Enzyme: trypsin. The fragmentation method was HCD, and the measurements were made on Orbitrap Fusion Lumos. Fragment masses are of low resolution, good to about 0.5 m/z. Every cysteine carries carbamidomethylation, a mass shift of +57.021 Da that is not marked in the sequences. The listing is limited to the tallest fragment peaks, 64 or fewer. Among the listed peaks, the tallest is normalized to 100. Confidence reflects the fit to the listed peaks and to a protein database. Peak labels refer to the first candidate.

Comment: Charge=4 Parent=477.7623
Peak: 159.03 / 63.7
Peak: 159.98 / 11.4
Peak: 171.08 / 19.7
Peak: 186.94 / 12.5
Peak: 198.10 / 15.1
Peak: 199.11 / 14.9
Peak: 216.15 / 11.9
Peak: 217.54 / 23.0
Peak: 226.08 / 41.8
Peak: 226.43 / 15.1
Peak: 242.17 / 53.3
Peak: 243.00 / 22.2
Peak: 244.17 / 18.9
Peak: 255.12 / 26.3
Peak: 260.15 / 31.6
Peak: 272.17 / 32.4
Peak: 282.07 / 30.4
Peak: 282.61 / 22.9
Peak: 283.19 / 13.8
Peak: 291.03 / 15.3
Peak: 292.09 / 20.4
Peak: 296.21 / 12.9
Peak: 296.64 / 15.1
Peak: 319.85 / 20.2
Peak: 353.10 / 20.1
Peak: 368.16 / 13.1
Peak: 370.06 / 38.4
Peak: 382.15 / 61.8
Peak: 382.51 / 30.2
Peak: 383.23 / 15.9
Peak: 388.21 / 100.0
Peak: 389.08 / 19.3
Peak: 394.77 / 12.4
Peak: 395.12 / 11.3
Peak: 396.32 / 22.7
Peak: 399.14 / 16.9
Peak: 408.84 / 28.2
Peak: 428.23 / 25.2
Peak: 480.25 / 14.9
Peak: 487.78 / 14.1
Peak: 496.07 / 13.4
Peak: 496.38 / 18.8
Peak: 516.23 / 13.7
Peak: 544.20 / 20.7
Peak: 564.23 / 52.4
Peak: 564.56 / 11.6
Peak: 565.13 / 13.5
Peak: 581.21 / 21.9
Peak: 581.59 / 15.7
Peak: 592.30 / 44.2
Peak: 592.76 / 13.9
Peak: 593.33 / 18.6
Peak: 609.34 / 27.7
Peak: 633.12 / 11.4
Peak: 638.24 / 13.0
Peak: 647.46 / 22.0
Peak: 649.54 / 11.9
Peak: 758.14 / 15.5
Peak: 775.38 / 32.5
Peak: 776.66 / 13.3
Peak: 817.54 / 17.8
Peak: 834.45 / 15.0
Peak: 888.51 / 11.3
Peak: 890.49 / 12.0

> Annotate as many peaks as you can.
388.21 is y_4, 516.23 is y_5 +K, 647.46 is y_6 +M, 775.38 is y_7 +Q, 888.51 is y_8 +I, 890.49 is y_15(2+), 399.14 is b_3 +QNR, 609.34 is b_5 +PI, 834.45 is b_7 +PQ, 216.15 is y_2-18, 226.08 is b_2-17, 382.15 is b_3-17, 592.30 is b_5-17, 159.03 is Imm-W, 389.08 is y_4 isotope

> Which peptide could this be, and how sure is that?
QNRPIPQWIQMKPGSK
Estimated probability: 0.99

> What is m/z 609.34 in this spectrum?
m/z 609.34 is labelled b_5, which refers to the first 5 residues (QNRPI), charge 1+.

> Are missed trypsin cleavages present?
No missed sites.

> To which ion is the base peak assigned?
Ion: y_4. m/z: 388.21. Corresponds to the last 4 residues (PGSK), charge 1+.